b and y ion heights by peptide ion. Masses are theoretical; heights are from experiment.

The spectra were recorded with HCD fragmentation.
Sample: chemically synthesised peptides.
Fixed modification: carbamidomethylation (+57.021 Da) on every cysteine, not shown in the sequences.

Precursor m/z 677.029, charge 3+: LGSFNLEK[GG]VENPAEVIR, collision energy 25
mz 171.113, intensity 11, annotation b2; mz 175.119, intensity 7, annotation y1; mz 258.145, intensity 8, annotation b3; mz 288.203, intensity 5, annotation y2; mz 342.706, intensity 45, annotation y6 2+; mz 387.271, intensity 7, annotation y3; mz 399.727, intensity 10, annotation y7 2+; mz 464.248, intensity 3, annotation y8 2+; mz 513.783, intensity 3, annotation y9 2+; mz 516.314, intensity 14, annotation y4
mz 519.256, intensity 6, annotation b5; mz 587.351, intensity 18, annotation y5; mz 616.320, intensity 9, annotation b10 2+; mz 632.340, intensity 6, annotation b6; mz 634.852, intensity 13, annotation y10 2+; mz 673.341, intensity 9, annotation b11 2+; mz 684.404, intensity 100, annotation y6; mz 699.373, intensity 18, annotation y11 2+; mz 755.915, intensity 16, annotation y12 2+; mz 761.383, intensity 10, annotation b7
mz 798.447, intensity 49, annotation y7; mz 812.936, intensity 19, annotation y13 2+; mz 886.471, intensity 11, annotation y14 2+; mz 927.489, intensity 38, annotation y8; mz 929.987, intensity 15, annotation y15 2+; mz 958.497, intensity 30, annotation y16 2+; mz 1003.521, intensity 10, annotation b8; mz 1026.558, intensity 14, annotation y9; mz 1102.589, intensity 9, annotation b9; mz 1231.632, intensity 6, annotation b10
mz 1345.675, intensity 8, annotation b11

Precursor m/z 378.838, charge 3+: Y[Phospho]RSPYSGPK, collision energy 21
mz 147.113, intensity 1, annotation y1; mz 194.613, intensity 5, annotation y4 2+; mz 244.089, intensity 1, annotation b3 2+; mz 244.166, intensity 8, annotation y2; mz 292.615, intensity 15, annotation b4 2+; mz 301.187, intensity 15, annotation y3; mz 324.671, intensity 12, annotation y6 2+; mz 374.147, intensity 1, annotation b5 2+; mz 388.219, intensity 100, annotation y4; mz 400.138, intensity 9, annotation b2
mz 417.663, intensity 4, annotation b6 2+; mz 487.170, intensity 56, annotation b3; mz 551.282, intensity 21, annotation y5; mz 584.223, intensity 6, annotation b4; mz 648.335, intensity 8, annotation y6; mz 747.286, intensity 11, annotation b5

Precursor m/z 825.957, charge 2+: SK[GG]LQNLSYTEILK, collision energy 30
mz 147.113, intensity 26, annotation y1; mz 260.197, intensity 30, annotation y2; mz 330.177, intensity 50, annotation b2; mz 373.281, intensity 10, annotation y3; mz 443.261, intensity 57, annotation b3; mz 502.324, intensity 12, annotation y4; mz 571.320, intensity 10, annotation b4; mz 575.299, intensity 7, annotation b9 2+; mz 603.371, intensity 26, annotation y5; mz 766.435, intensity 29, annotation y6
mz 782.441, intensity 14, annotation y12 2+; mz 798.447, intensity 16, annotation b6; mz 853.467, intensity 91, annotation y7; mz 966.551, intensity 30, annotation y8; mz 1080.594, intensity 80, annotation y9; mz 1208.652, intensity 70, annotation y10; mz 1278.632, intensity 13, annotation b10; mz 1321.736, intensity 100, annotation y11

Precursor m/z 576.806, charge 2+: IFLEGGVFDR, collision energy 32
mz 175.119, intensity 15, annotation y1; mz 261.160, intensity 69, annotation b2; mz 290.146, intensity 2, annotation y2; mz 297.156, intensity 2, annotation y5 2+; mz 374.244, intensity 7, annotation b3; mz 437.214, intensity 8, annotation y3; mz 446.730, intensity 1, annotation y8 2+; mz 503.286, intensity 1, annotation b4; mz 536.283, intensity 2, annotation y4; mz 593.304, intensity 10, annotation y5
mz 650.326, intensity 75, annotation y6; mz 779.368, intensity 74, annotation y7; mz 892.452, intensity 100, annotation y8; mz 1039.521, intensity 21, annotation y9

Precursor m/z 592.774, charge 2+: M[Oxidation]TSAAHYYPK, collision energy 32
mz 147.113, intensity 16, annotation y1; mz 244.166, intensity 100, annotation y2; mz 249.090, intensity 41, annotation b2; mz 336.122, intensity 5, annotation b3; mz 354.179, intensity 6, annotation y5 2+; mz 389.698, intensity 6, annotation y6 2+; mz 407.229, intensity 19, annotation y3; mz 468.732, intensity 15, annotation y8 2+; mz 478.197, intensity 4, annotation b5; mz 519.256, intensity 5, annotation y9 2+
mz 570.292, intensity 16, annotation y4; mz 615.255, intensity 10, annotation b6; mz 707.351, intensity 18, annotation y5; mz 778.388, intensity 21, annotation y6; mz 849.425, intensity 27, annotation y7; mz 936.457, intensity 55, annotation y8; mz 941.382, intensity 20, annotation b8; mz 1037.505, intensity 13, annotation y9

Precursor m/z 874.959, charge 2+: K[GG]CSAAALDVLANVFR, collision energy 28
mz 175.119, intensity 22, annotation y1; mz 322.187, intensity 24, annotation y2; mz 403.176, intensity 49, annotation b2; mz 421.256, intensity 12, annotation y3; mz 490.208, intensity 25, annotation b3; mz 535.299, intensity 19, annotation y4; mz 561.245, intensity 36, annotation b4; mz 606.336, intensity 49, annotation y5; mz 632.282, intensity 54, annotation b5; mz 703.319, intensity 44, annotation b6
mz 719.420, intensity 55, annotation y6; mz 816.403, intensity 41, annotation b7; mz 933.515, intensity 97, annotation y8; mz 1030.499, intensity 28, annotation b9; mz 1046.599, intensity 70, annotation y9; mz 1117.636, intensity 94, annotation y10; mz 1143.583, intensity 23, annotation b10; mz 1188.674, intensity 90, annotation y11; mz 1214.620, intensity 16, annotation b11; mz 1259.711, intensity 39, annotation y12
mz 1346.743, intensity 100, annotation y13; mz 1427.731, intensity 14, annotation b13

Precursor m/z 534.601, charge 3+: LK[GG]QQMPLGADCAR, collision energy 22
mz 175.119, intensity 1, annotation y1; mz 296.629, intensity 1, annotation y5 2+; mz 306.677, intensity 8, annotation b4 2+; mz 325.140, intensity 3, annotation y6 2+; mz 356.229, intensity 3, annotation b2; mz 372.197, intensity 15, annotation b5 2+; mz 406.187, intensity 4, annotation y3; mz 420.723, intensity 21, annotation b6 2+; mz 430.208, intensity 100, annotation y8 2+; mz 477.265, intensity 9, annotation b7 2+
mz 484.288, intensity 3, annotation b3; mz 495.728, intensity 8, annotation y9 2+; mz 505.776, intensity 4, annotation b8 2+; mz 521.214, intensity 13, annotation y4; mz 541.295, intensity 3, annotation b9 2+; mz 592.251, intensity 13, annotation y5; mz 612.346, intensity 41, annotation b4; mz 623.787, intensity 4, annotation y11 2+; mz 649.272, intensity 89, annotation y6; mz 743.387, intensity 53, annotation b5
mz 744.856, intensity 1, annotation y12 2+; mz 762.356, intensity 20, annotation y7; mz 859.409, intensity 76, annotation y8; mz 953.524, intensity 3, annotation b7; mz 990.450, intensity 1, annotation y9

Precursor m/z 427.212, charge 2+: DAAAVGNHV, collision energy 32
mz 187.071, intensity 100, annotation b2; mz 255.145, intensity 48, annotation y2; mz 258.108, intensity 63, annotation b3; mz 263.143, intensity 4, annotation y5 2+; mz 329.146, intensity 16, annotation b4; mz 369.188, intensity 8, annotation y3; mz 426.210, intensity 47, annotation y4; mz 525.278, intensity 40, annotation y5; mz 596.315, intensity 31, annotation y6; mz 667.352, intensity 18, annotation y7

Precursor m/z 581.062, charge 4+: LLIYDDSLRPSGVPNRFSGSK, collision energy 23
mz 227.175, intensity 19, annotation b2; mz 340.259, intensity 2, annotation b3; mz 524.780, intensity 4, annotation y10 2+; mz 568.632, intensity 2, annotation y16 3+; mz 606.975, intensity 8, annotation y17 3+; mz 661.329, intensity 43, annotation y18 3+; mz 699.024, intensity 100, annotation y19 3+; mz 736.718, intensity 10, annotation y20 3+; mz 909.958, intensity 2, annotation y17 2+; mz 991.490, intensity 2, annotation y18 2+

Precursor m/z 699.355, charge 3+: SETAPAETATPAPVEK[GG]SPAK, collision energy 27
mz 147.113, intensity 1, annotation y1; mz 217.082, intensity 35, annotation b2; mz 315.203, intensity 4, annotation y3; mz 318.130, intensity 23, annotation b3; mz 389.167, intensity 10, annotation b4; mz 402.235, intensity 4, annotation y4; mz 485.272, intensity 52, annotation y8 2+; mz 520.790, intensity 2, annotation y9 2+; mz 557.257, intensity 2, annotation b6; mz 569.317, intensity 32, annotation y10 2+
mz 619.841, intensity 7, annotation y11 2+; mz 644.373, intensity 5, annotation y5; mz 686.299, intensity 2, annotation b7; mz 705.883, intensity 3, annotation y13 2+; mz 770.404, intensity 4, annotation y14 2+; mz 773.415, intensity 11, annotation y6; mz 787.347, intensity 2, annotation b8; mz 805.923, intensity 4, annotation y15 2+; mz 854.449, intensity 100, annotation y16 2+; mz 858.384, intensity 3, annotation b9
mz 872.484, intensity 5, annotation y7; mz 889.968, intensity 19, annotation y17 2+; mz 940.492, intensity 18, annotation y18 2+; mz 959.432, intensity 4, annotation b10; mz 969.536, intensity 43, annotation y8; mz 1040.573, intensity 5, annotation y9; mz 1127.521, intensity 2, annotation b12; mz 1137.626, intensity 64, annotation y10; mz 1238.674, intensity 14, annotation y11; mz 1309.711, intensity 5, annotation y12
mz 1410.759, intensity 3, annotation y13